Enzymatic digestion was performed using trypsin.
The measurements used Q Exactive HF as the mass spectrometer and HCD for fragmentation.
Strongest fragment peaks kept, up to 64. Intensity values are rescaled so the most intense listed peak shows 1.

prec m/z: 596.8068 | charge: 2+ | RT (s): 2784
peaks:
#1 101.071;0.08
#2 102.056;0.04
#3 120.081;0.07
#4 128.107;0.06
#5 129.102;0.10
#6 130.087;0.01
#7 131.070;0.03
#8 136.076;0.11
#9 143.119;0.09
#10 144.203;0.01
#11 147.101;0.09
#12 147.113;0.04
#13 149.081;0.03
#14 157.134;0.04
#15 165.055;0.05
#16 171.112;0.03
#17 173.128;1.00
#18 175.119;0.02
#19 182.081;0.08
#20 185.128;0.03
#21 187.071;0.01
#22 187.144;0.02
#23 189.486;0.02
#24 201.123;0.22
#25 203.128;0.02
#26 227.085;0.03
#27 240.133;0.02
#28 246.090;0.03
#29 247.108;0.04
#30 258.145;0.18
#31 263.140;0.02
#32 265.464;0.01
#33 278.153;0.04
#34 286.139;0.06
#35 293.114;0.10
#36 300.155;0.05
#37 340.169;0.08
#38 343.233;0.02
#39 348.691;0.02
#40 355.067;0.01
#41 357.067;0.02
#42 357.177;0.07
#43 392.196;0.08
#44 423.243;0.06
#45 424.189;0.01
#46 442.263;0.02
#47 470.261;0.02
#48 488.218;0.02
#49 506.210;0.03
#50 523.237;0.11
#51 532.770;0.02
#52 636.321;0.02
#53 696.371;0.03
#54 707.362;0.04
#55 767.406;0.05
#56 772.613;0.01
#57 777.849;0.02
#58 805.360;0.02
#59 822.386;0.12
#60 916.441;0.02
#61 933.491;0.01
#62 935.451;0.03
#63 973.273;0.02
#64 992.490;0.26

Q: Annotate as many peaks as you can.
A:
- 173.128: a2
- 992.490: y9
- 201.123: b2
- 258.145: b3
- 822.386: y7
- 523.237: y4
- 129.102: y1-H2O
- 143.119: internal GI-CO
- 392.196: y3
- 357.177: internal GIDA
- 286.139: internal GID
- 300.155: internal IDA
- 147.113: y1
- 707.362: y6
- 157.134: internal AI-CO
- 278.153: y2
- 171.112: internal GI
- 506.210: y4-NH3
- 246.090: internal MN
- 185.128: internal AI
- 636.321: y5
- 240.133: b3-H2O
- 805.360: y7-NH3
- 130.087: y1-NH3
- 187.071: internal DA

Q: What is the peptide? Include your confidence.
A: TVGIDAIMNMK, probability 0.99